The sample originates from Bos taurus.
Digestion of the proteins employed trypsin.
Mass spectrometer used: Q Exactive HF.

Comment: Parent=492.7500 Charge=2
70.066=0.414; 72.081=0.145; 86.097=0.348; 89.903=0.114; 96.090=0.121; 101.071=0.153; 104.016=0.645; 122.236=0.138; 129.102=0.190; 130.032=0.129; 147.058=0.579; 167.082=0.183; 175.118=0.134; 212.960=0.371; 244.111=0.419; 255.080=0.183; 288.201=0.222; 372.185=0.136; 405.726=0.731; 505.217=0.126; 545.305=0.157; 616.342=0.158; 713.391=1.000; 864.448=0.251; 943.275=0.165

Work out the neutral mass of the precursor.
It comes to 983.485 Da, via (m/z − 1.00728) × 2.

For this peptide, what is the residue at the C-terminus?
That is arginine (R).

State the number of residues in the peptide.
A total of 8 residues.

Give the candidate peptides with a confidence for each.
1. C(pam)PPAQELR | 0.99

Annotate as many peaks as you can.
ion	m/z
y1	175.118
y2	288.201
y4	545.305
y5	616.342
y6	713.391
y7^2	405.726
a1	147.058
a2	244.111
immonium P	70.066
immonium L/I	86.097
immonium Q	101.071

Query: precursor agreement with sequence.
The mass error is -0.4 ppm, as the calculated m/z is 492.7502.

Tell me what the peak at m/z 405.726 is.
For m/z 405.726, the assignment is y7^2: the last 7 residues (PPAQELR), charge 2+.

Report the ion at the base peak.
The signal at m/z 713.391 is annotated y6: the last 6 residues (PAQELR), charge 1+.

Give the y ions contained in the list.
y1, y2, y4, y5, y6 and y7.